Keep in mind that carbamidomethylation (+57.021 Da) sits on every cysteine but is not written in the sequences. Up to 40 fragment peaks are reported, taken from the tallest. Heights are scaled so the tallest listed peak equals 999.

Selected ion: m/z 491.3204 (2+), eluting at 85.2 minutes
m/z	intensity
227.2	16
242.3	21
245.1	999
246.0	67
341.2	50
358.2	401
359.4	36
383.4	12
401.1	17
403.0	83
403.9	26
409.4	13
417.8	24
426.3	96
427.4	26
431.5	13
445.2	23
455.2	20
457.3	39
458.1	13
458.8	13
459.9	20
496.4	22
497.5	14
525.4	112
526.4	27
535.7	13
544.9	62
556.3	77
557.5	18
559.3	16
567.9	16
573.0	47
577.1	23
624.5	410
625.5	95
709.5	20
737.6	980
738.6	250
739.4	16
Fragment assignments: 245.1 is y2 +PE; 358.2 is y3 +I; 457.3 is y4 +V; 556.3 is y5 +V; 242.3 is b2 +LK; 426.3 is b4 +AI; 525.4 is b5 +V; 624.5 is b6 +V; 737.6 is b7 +I; 341.2 is y3-NH3; 359.4 is y3 M+1; 427.4 is b4 M+1; 526.4 is b5 M+1; 557.5 is y5 M+1; 625.5 is b6 M+1; 738.6 is b7 M+1
Matches:
1) LKAIVVIPE [0.99]
Mods: none
Formula: C47H84N10O12
Calculated monoisotopic mass: 980.6270 Da
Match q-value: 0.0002
Protein match: Homoserine kinase (thr1, O43056)
Location: 195-203
Organism: Schizosaccharomyces pombe
Measured neutral mass: 980.626 Da
Residues whose order the peaks leave open: L1-K2, A3-I4, P8-E9

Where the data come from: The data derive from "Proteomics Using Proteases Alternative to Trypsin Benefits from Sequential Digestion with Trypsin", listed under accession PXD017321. Organism of origin: Schizosaccharomyces pombe OY26. Conditions of this sample: strain: oy26; material: whole cell lysate; extract: in-gel digest with GluC. The sample was digested using Glu-C. Instrument: LTQ Orbitrap Elite; fragmentation: CID. Low-resolution MS/MS; allow 0.5 m/z on fragment masses.